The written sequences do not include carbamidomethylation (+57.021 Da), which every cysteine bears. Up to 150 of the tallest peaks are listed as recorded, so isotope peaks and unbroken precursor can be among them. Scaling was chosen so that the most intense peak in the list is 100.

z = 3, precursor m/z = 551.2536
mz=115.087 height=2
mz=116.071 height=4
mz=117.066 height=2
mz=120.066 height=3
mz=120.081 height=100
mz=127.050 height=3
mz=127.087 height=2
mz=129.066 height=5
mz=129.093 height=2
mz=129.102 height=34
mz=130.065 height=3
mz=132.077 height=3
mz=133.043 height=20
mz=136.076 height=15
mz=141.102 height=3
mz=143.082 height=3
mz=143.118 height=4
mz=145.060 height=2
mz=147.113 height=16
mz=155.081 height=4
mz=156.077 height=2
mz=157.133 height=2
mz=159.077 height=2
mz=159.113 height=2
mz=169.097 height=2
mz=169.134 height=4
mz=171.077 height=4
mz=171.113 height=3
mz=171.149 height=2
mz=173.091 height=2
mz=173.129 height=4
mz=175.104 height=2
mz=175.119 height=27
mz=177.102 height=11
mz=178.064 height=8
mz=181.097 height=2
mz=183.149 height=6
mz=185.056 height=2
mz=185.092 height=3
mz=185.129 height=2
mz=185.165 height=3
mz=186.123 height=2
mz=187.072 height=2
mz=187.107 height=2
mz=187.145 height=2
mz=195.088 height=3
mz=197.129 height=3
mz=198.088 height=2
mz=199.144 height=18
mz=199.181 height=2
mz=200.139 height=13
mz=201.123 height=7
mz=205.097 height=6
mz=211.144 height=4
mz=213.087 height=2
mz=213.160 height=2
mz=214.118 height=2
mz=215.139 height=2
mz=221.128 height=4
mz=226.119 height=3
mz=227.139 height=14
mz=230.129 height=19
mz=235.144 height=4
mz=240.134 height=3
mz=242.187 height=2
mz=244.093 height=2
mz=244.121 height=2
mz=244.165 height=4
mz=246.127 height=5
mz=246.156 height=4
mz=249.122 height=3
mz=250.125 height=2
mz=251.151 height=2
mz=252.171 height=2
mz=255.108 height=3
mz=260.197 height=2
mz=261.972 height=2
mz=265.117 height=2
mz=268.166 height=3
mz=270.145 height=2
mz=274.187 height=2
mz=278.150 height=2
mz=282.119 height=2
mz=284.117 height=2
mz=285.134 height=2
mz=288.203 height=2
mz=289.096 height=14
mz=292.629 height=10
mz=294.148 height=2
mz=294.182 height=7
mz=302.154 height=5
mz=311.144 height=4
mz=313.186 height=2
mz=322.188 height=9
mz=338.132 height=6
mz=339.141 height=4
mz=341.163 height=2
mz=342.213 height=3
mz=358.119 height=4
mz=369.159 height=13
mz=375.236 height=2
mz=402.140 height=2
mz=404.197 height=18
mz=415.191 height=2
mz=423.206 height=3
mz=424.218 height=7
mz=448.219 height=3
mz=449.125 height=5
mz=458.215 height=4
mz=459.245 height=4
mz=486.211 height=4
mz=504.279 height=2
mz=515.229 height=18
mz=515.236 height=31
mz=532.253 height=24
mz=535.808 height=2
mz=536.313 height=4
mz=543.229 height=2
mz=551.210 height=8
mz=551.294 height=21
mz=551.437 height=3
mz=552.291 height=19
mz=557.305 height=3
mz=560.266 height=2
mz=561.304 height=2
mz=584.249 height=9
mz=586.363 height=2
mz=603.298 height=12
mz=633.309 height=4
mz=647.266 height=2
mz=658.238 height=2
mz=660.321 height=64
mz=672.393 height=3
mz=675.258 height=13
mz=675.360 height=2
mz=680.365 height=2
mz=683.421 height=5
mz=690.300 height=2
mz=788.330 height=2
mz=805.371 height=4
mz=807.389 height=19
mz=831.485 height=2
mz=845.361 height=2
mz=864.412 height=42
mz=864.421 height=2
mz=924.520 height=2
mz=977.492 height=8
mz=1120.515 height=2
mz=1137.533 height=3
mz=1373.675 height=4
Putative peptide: [Delta:H(2)C(2)]-LSCQCLGFGSGHFR - high, 90%
Cleavages seen: 10 of 13
Precursor neutral mass: 1650.739 Da
Order not shown by the fragments: L1-S2, C3-Q4, S10-G11
Annotated peaks:
117.066  internal GS-CO
120.081  imm. F
127.050  internal GS-H2O
133.043  imm. C(cam)
143.118  internal LG-CO
145.060  internal GS
171.113  internal LG
175.119  y1
177.102  internal GF-CO
195.088  internal GH
199.144  a2
205.097  internal GF
227.139  b2
230.129  y3++
282.119  internal SGH
285.134  internal HF
289.096  internal CQ
302.154  y5++
322.188  y2
339.141  internal GSGH
369.159  b3-H2O
404.197  y7++
449.125  internal CQC
459.245  y3
515.229  b4
560.266  y10-H2O++
603.298  y5
647.266  a5
658.238  b5-NH3
660.321  y6
675.258  b5
788.330  b6
807.389  y7
845.361  b7
864.412  y8
977.492  y9
1120.515  y10-NH3
1137.533  y10

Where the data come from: Sample organism: Canis lupus familiaris. Experimental condition: strain: adipose-derived mesenchymal stem cells; material: secretome (conditioned culture medium); health: healthy donor; medium: serum-free DMEM low glucose, 48 h; extract: TCA/deoxycholate protein precipitation, trypsin digest. Digestion protease: trypsin. MS instrument: Q Exactive Plus.